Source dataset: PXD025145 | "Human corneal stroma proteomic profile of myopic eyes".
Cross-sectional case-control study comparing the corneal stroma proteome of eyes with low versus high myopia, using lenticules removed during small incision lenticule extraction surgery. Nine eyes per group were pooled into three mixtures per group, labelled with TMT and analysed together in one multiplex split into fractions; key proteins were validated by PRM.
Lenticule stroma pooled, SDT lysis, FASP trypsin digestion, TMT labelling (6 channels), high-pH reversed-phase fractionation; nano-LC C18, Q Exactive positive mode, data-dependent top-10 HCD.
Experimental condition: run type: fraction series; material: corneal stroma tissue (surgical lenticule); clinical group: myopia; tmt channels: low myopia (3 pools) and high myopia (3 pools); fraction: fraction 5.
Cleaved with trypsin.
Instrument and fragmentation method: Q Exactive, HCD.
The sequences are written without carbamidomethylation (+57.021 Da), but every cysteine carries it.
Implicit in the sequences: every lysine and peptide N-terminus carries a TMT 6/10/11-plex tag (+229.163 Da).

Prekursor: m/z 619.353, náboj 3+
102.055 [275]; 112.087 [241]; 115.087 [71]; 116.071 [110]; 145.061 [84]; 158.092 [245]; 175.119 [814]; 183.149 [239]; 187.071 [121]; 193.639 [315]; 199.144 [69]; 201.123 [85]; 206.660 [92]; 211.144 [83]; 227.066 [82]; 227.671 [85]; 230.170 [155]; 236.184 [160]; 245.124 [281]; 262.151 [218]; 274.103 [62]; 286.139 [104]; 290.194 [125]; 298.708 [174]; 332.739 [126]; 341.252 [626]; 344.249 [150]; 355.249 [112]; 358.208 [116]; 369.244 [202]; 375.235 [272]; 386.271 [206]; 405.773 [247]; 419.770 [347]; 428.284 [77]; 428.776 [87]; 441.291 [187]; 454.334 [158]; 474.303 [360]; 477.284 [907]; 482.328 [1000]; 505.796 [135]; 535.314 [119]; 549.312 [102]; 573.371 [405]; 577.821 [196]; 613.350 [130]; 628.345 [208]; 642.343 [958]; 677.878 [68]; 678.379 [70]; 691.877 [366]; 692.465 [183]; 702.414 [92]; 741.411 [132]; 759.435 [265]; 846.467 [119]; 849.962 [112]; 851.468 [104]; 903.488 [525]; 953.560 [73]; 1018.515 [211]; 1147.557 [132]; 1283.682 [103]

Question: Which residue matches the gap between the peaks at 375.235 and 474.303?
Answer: Measured gap 99.068 versus residue mass 99.068: a match to valine (V).

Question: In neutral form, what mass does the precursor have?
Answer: (m/z − 1.00728) × 3 = 1855.037 Da.

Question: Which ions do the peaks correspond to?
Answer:
102.055	E immonium
112.087	R-NH3 immonium
145.061	int. GS
158.092	y(1)-NH3
175.119	y(1)
183.149	int. IP-CO
187.071	int. GE
193.639	b(1)++
199.144	int. VV
201.123	int. LS
211.144	int. IP
230.170	whole tag
245.124	y(2)-NH3
262.151	y(2)
274.103	int. SGE
286.139	int. GEV
290.194	b(3)-NH3++
298.708	b(3)++
355.249	b(4)++
358.208	y(3)-NH3
375.235	y(3)
386.271	b(1)
419.770	b(5)++
474.303	y(4)
477.284	b(6)++
482.328	b(2)-NH3
505.796	b(7)++
549.312	b(8)++
573.371	y(5)
577.821	b(9)++
613.350	precursor-H2O+++
642.343	b(10)++
691.877	b(11)++
692.465	b(4)-NH3
702.414	y(6)
741.411	b(12)++
759.435	y(7)
846.467	y(8)
903.488	y(9)
953.560	b(6)
1018.515	y(10)
1147.557	y(11)
1283.682	b(10)

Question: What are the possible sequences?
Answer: RIPIEDGSGEVVLSR [0.99]

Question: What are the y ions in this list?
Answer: y1, y2, y3, y4, y5, y6, y7, y8, y9, y10 and y11.

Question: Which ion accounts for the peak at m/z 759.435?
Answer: m/z 759.435 represents y(7), namely the last 7 residues (GEVVLSR), charge 1+.

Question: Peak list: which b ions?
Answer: b1, b3, b4, b5, b6, b7, b8, b9, b10, b11 and b12.

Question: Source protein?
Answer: Complement C3 (C3, P01024), residues 290 to 304.